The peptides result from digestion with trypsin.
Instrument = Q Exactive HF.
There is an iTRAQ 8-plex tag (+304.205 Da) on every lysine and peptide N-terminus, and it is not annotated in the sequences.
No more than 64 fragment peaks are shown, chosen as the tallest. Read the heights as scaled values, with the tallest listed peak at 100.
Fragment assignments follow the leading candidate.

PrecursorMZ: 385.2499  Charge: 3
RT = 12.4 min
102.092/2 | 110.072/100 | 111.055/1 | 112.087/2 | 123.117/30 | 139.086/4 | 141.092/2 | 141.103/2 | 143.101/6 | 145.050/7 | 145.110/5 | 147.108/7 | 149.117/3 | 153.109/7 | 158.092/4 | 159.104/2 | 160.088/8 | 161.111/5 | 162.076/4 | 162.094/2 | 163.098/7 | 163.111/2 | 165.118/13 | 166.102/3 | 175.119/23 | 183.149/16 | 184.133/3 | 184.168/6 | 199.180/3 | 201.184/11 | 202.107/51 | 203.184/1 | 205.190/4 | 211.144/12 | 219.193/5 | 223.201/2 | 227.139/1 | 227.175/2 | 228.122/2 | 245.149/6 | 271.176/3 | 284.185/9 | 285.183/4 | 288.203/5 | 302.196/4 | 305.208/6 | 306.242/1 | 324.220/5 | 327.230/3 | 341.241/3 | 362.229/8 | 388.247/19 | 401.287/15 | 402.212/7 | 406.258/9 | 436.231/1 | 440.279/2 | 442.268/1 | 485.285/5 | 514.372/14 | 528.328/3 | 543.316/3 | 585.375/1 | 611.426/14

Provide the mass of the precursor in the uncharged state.
1152.728 Da, i.e. (m/z − 1.00728) × 3.

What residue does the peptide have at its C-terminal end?
R = arginine.

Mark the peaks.
110.07 immonium H, 112.09 immonium R-NH3, 158.09 y1-NH3, 175.12 y1, 271.18 y2-NH3, 288.20 y2, 401.29 y3, 406.26 b1, 514.37 y4, 543.32 b2, 611.43 y5

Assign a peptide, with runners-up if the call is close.
THPLIIR, probability 0.98

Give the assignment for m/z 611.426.
m/z 611.426 is labelled y5, which refers to the last 5 residues (PLIIR), charge 1+.